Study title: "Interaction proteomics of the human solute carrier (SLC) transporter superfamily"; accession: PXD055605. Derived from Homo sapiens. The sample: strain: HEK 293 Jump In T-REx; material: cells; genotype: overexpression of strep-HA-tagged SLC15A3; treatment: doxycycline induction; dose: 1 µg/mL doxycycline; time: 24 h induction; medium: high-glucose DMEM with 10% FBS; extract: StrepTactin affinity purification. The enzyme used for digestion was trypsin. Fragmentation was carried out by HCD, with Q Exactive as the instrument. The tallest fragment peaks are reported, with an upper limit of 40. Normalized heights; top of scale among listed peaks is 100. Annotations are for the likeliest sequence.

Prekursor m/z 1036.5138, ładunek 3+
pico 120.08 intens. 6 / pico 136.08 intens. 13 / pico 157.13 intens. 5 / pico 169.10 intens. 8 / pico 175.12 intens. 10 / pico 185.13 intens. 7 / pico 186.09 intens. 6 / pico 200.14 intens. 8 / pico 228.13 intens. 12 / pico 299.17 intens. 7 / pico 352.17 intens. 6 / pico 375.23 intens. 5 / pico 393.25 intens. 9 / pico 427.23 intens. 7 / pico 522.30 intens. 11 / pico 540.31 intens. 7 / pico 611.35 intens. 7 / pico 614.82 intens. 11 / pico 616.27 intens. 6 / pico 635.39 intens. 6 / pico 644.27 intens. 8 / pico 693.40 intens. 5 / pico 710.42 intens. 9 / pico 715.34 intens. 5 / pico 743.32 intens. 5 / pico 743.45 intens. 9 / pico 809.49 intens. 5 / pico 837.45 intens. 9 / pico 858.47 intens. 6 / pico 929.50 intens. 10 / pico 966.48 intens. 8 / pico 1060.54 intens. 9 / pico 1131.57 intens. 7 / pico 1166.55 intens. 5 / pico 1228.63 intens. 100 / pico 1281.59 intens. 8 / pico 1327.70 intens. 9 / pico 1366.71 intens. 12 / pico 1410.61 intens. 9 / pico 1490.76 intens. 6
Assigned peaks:
- 175.12: y1 +R
- 743.45: y6
- 858.47: y7 +D
- 929.50: y8 +A
- 1060.54: y9 +M
- 1131.57: y10 +A
- 1228.63: y11 +P
- 614.82: y11^2
- 1327.70: y12 +V
- 1490.76: y13 +Y
- 228.13: b2 +NI
- 299.17: b3 +A
- 427.23: b4 +Q
- 540.31: b5 +I
- 611.35: b6 +A
- 710.42: b7 +V
- 809.49: b8 +V
- 522.30: b5-H2O
- 693.40: b7-NH3
- 200.14: a2
- 157.13: IA-CO internal
- 169.10: PA internal
- 185.13: IA internal
- 186.09: AGG internal
- 136.08: Y immonium
First choice: NIAQIAVVM(+15.99)GSC(+57.02)TAGGAYVPAMADENIIVR
Estimated probability: 0.99
Modifications: oxidation on M9 and carbamidomethylation on C12
Elemental formula: C132H219N37O43S3
Calculated mass: 3106.5250 Da
Error: -1.7 ppm
Intensity explained: 74%
Backbone bonds with an ion: 16 of 29
Protein match: Methylcrotonoyl-CoA carboxylase beta chain, mitochondrial (MCCC2, Q9HCC0)
Protein positions: 205-234
Protein's organism: Homo sapiens
Precursor neutral mass: 3106.520 Da